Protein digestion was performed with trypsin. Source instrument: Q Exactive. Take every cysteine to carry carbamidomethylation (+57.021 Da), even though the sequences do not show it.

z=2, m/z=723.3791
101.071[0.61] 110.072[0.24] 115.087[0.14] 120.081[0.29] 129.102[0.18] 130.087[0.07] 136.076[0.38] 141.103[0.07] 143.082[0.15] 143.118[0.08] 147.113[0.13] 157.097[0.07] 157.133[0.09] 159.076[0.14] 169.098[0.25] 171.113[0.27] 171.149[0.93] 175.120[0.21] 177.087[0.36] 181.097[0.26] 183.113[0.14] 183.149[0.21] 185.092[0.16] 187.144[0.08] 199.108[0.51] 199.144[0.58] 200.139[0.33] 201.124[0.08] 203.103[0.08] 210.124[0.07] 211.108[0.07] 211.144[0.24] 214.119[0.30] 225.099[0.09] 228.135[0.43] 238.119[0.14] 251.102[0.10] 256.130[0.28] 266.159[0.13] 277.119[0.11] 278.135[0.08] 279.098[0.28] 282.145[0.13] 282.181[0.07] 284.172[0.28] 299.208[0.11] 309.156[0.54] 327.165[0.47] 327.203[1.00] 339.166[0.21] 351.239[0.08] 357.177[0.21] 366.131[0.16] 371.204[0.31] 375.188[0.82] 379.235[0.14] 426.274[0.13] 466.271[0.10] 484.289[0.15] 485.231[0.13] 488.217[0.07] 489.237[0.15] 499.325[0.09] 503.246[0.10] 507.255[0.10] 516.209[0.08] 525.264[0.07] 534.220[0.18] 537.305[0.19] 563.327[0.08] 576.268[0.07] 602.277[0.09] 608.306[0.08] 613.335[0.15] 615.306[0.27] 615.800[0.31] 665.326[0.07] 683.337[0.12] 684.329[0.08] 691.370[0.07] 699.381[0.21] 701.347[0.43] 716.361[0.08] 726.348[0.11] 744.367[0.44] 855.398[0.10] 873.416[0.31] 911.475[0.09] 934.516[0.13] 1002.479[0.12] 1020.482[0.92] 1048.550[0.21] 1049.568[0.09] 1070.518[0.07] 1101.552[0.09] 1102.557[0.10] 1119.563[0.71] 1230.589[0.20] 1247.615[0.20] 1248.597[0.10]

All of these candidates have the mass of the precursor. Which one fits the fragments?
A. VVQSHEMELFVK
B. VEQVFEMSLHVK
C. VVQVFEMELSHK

Answer: C
Matched b and y ions: 5 for A, 2 for B and 13 for C.

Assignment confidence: firm, 99%
What each peak is:
- b3, 327.203
- a2, 171.149
- y8, 1020.482
- y9, 1119.563
- immonium Q, 101.071
- b2, 199.144
- y6, 744.367
- y7, 873.416
- y3, 371.204
- y10-NH3++, 615.800
- immonium F, 120.081
- y2, 284.172
- y10-H2O++, 615.306
- immonium H, 110.072
- y10, 1247.615
- y10-NH3, 1230.589
- y1-H2O, 129.102
- y4, 484.289
- y5, 613.335
- b4, 426.274
- y2-H2O, 266.159
- y1, 147.113
- y8-H2O, 1002.479
- a3, 299.208
- y9-H2O 13C, 1102.557
- y7-H2O, 855.398
- y9-H2O, 1101.552
- y11-NH3++, 665.326
- y1-NH3, 130.087